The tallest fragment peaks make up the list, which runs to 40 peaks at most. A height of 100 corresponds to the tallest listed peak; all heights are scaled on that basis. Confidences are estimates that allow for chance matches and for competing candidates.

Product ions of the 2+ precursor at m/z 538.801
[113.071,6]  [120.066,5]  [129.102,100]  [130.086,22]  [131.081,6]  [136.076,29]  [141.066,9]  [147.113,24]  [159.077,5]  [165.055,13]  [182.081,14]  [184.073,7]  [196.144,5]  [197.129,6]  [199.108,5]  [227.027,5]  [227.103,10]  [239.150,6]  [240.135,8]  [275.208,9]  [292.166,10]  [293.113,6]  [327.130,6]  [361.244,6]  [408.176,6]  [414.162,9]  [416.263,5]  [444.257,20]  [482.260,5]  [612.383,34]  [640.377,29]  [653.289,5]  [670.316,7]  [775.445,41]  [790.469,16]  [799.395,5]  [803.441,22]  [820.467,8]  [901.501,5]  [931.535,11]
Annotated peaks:
| m/z | ion |
|---|---|
| 147.11 | y(1) +K |
| 361.24 | y(3) +TL |
| 790.47 | y(7) |
| 159.08 | b(2) +GT |
| 129.10 | y(1)-H2O |
| 130.09 | y(1)-NH3 |
| 901.50 | y(8)-NH3 |
| 141.07 | b(2)-H2O |
| 799.40 | b(8)-H2O |
| 131.08 | a(2) |
Sequence: GTQSDKVTLK, probability 90%
Explained intensity: 36%; Organism: Homo sapiens; Measured neutral mass: 1075.587 Da
Looks chimeric with: RSSIPVYKK, 2+, precursor 539.32. Ions: y(2) 275.21, b(4) 444.26, b(6) 640.38, b(7) 803.44, b(8) 931.54

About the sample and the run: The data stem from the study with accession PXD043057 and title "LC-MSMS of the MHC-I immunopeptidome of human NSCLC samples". The material is from Homo sapiens. Experimental condition: material: lung tumor tissue; clinical group: non-small cell lung carcinoma; extract: MHC class I immunoprecipitation (W6/32), eluted peptides. The spectra come from peptides that were not subjected to protease digestion. MS/MS acquired on orbitrap.